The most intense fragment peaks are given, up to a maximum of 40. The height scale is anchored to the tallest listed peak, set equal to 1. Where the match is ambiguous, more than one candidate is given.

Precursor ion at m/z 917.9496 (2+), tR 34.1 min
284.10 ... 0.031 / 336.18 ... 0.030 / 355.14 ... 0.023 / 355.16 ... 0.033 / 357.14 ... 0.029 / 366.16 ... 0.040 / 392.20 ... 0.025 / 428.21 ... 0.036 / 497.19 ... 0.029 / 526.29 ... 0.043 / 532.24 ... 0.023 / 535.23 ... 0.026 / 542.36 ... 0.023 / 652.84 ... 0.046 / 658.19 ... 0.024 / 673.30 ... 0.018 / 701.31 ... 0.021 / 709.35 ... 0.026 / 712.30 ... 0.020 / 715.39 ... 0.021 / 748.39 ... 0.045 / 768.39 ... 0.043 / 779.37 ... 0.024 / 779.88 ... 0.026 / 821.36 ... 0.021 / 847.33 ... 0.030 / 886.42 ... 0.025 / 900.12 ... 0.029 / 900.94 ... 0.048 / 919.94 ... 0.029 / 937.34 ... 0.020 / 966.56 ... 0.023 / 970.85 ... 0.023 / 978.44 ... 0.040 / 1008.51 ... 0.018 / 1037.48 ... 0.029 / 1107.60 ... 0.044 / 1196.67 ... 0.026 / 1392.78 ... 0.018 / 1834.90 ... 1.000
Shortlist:
1. WNAYHGSTVAGVSLGGMK	60%
Precursor neutral mass: 1833.885 Da
Labelled peaks:
b_2-NH3: 284.10
b_3-NH3: 355.14
y_4: 392.20
b_4: 535.23
y_8: 748.39
b_16^2+: 779.37
b_16^2+ M+1: 779.88
p: 1834.90

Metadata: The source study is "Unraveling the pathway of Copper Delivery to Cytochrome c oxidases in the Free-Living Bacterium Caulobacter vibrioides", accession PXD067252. In terms of species, the sample is from Caulobacter vibrioides NA1000. Recorded for this sample: strain: NA1000; material: whole cells. The enzyme used for digestion was trypsin. Analysis was carried out on timsTOF Pro.